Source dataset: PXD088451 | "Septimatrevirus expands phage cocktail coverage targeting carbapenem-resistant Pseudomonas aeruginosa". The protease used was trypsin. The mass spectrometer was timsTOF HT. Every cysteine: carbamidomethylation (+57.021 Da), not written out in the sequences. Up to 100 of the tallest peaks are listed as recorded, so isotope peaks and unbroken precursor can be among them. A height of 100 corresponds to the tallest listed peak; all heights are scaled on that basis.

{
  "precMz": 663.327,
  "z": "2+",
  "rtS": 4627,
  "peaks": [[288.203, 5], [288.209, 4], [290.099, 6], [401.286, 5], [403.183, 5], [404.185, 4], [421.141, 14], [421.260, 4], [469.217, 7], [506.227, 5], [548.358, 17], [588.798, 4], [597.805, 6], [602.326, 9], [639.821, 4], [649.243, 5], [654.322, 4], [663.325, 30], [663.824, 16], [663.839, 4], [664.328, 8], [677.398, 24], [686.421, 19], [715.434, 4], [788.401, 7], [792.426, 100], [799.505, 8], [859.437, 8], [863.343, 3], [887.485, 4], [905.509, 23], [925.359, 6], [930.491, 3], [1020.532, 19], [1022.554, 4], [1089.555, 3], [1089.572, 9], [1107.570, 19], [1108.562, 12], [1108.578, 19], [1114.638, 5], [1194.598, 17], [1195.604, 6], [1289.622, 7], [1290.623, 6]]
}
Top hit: MSSDLDEFILR
P(correct): 0.99
PTMs: none
Chemical formula: C57H92N14O20S
Calculated mass: 1324.6333 Da
Share of listed intensity explained: 72%
Order not shown by the fragments: L10-R11
What each peak is:
y2 288.203
SSD internal 290.099
y3 401.286
SSDL internal 403.183
b4 421.141
y4 548.358
y10-H2O++ 588.798
y10++ 597.805
b6 649.243
parent-H2O++ 654.322
parent++ 663.325
parent++ isotope 663.824
parent++ 2nd isotope 664.328
y5 677.398
y6 792.426
y7 905.509
b8 925.359
y8 1020.532
y9-H2O 1089.555
y9 1107.570
y9 isotope 1108.578
y10 1194.598
y10 isotope 1195.604